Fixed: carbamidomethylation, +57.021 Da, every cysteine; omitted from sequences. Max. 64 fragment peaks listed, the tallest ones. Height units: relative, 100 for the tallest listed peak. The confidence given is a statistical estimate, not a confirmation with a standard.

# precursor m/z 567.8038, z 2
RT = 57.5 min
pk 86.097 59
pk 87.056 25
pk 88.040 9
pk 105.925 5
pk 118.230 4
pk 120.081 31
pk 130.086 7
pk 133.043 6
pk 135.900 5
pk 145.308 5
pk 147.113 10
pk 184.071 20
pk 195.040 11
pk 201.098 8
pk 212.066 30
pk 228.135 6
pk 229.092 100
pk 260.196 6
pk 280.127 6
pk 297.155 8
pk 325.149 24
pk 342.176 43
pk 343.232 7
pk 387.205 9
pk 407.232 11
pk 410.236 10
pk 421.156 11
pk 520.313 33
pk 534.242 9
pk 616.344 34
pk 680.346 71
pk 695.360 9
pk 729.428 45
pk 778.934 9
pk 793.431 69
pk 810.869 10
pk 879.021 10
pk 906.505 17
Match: NNLLCLM(ox)LK
P(correct): 99%
Elemental formula: C48H87N13O14S2
Calculated mass: 1133.5937 Da
Cleavages seen: 7 of 8
Peak identities: y1 = 147.113, y2 = 260.196, y3 = 407.232, y4 = 520.313, y5 = 680.346, y6 = 793.431, y7 = 906.505, b2 = 229.092, b3 = 342.176, y1-NH3 = 130.086, y3-CH4SO = 343.232, y5-CH4SO = 616.344, y6-CH4SO = 729.428, b2-NH3 = 212.066, b3-NH3 = 325.149, a1 = 87.056, a2 = 201.098, int. NL = 228.135, int. LLC = 387.205, int. CLM(ox) = 421.156, int. LCLM(ox) = 534.242, Imm-L/I = 86.097, Imm-C(cam) = 133.043

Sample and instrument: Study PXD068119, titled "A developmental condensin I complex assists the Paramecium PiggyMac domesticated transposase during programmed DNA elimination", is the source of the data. The sample was taken from Paramecium tetraurelia. enzyme=trypsin. Analysis was carried out on timsTOF Pro 2.